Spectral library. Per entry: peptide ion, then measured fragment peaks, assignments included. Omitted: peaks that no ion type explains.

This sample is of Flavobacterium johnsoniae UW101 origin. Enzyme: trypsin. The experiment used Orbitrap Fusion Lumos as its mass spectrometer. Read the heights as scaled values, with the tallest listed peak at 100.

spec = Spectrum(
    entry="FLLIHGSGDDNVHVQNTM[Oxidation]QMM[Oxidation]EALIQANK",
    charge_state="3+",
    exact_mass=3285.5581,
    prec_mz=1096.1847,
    ms2=[(195.087, 7, "internal-HG"), (199.179, 8, "internal-LL-CO"), (227.174, 6, "internal-LL"), (233.164, 41, "a2"), (237.133, 4, "internal-VH"), (242.149, 5, "internal-IQ"), (244.128, 5, "y2-NH3"), (251.149, 8, "internal-IH"), (261.158, 100, "b2"), (277.084, 5, "internal-M[Oxidation]E"), (332.192, 26, "y3"), (348.121, 4, "internal-M[Oxidation]EA"), (374.243, 43, "b3"), (442.239, 14, "y4-H2O"), (443.224, 20, "y4-NH3"), (460.250, 22, "y4"), (573.334, 15, "y5"), (596.390, 10, "a5"), (624.386, 14, "b5"), (686.417, 9, "y6"), (703.346, 8, "b13++"), (757.452, 6, "y7"), (816.911, 4, "b15++"), (924.452, 5, "b17++"), (940.488, 5, "b9"), (969.536, 4, "y9-CH4SO"), (1033.531, 4, "y9"), (1055.514, 7, "b10"), (1062.000, 6, "b19++"), (1062.498, 10, "b19++ isotope"), (1100.568, 4, "y10-CH4SO"), (1127.516, 5, "b20++"), (1169.555, 18, "b11"), (1268.621, 32, "b12"), (1292.080, 4, "b23-H2O++"), (1405.684, 9, "b13"), (1504.752, 5, "b14")]
)
ID confidence: 0.90
Next best: FLLIHGSGDDNVHVQNTMQM[Oxidation]M[Oxidation]EALIQANK - 0.10